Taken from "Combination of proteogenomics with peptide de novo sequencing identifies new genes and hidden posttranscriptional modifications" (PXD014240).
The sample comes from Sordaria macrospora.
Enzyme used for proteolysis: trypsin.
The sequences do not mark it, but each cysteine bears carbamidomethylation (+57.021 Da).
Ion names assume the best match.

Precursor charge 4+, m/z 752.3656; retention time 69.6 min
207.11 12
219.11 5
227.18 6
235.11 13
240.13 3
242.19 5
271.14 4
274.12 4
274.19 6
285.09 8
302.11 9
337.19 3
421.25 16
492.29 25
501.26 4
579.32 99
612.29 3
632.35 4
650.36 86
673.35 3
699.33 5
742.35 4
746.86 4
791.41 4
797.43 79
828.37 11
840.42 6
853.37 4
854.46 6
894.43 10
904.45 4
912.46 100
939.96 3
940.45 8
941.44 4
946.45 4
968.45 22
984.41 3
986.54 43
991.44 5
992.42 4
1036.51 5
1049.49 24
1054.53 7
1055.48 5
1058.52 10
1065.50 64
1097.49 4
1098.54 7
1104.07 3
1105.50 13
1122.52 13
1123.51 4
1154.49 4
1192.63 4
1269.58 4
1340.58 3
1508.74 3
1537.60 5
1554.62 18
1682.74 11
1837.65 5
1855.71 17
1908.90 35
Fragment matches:
* 274.19 = y(2)
* 421.25 = y(3)
* 492.29 = y(4)
* 579.32 = y(5)
* 650.36 = y(6)
* 797.43 = y(7)
* 912.46 = y(8)
* 1098.54 = y(9)
* 227.18 = b(2)
* 854.46 = b(8)
* 1054.53 = b(10)
* 673.35 = b(12)^2
* 1508.74 = b(13)
* 840.42 = b(15)^2
* 1908.90 = b(17)
* 1105.50 = b(19)^2
* 632.35 = y(6)-H2O
* 968.45 = y(16)-NH3^2
* 946.45 = b(17)-NH3^2
* 219.11 = int FA
* 242.19 = int IK
* 274.12 = int DW-CO
* 302.11 = int DW
Best match: IIKPTADDAEKYYNGNDWDFASAFVR
Assignment confidence: almost certain
Alternatives: none in contention
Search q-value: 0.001
Precursor neutral mass: 3005.433 Da